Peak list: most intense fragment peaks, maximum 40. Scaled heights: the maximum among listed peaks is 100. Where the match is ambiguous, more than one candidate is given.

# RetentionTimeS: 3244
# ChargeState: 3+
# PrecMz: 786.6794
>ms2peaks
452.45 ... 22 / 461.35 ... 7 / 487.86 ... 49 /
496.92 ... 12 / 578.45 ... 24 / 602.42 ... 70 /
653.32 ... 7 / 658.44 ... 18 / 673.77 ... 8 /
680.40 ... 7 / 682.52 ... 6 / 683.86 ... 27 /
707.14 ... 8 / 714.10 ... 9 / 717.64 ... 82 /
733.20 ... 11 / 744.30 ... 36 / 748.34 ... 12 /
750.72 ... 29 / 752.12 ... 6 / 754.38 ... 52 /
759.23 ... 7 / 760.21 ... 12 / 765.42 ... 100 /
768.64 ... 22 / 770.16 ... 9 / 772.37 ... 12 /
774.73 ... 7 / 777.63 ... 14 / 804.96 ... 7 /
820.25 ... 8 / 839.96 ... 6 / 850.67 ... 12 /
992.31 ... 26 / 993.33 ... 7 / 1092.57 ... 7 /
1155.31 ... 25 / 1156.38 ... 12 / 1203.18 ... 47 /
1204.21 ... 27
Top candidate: (+229.16)-ESC(+57.02)TITAYPC(+57.02)DSYQDYR, probability 90%
Mods: a TMT 6/10/11-plex tag on the N-terminus, carbamidomethylation on C3 and carbamidomethylation on C10 | Calculated mass: 2357.0143 Da | Precursor mass error: +0.9 ppm | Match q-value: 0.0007 | Neutral mass: 2357.016 Da
Identified fragments: 578.45 (b8^2+), 602.42 (y9^2+), 683.86 (y10^2+), 707.14 (b4), 744.30 (y5), 770.16 (y12^2+), 820.25 (b5), 992.31 (b7), 993.33 (b7 isotope), 1092.57 (b16^2+), 1155.31 (b8), 1156.38 (b8 isotope), 1203.18 (y9), 1204.21 (y9 isotope)

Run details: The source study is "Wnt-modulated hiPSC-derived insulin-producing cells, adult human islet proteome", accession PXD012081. Species: Homo sapiens. Proteins were subjected to digestion with trypsin. The peptide ions were fragmented by CID; the mass spectrometer was Orbitrap Fusion. Fragment m/z values are accurate only to about 0.5.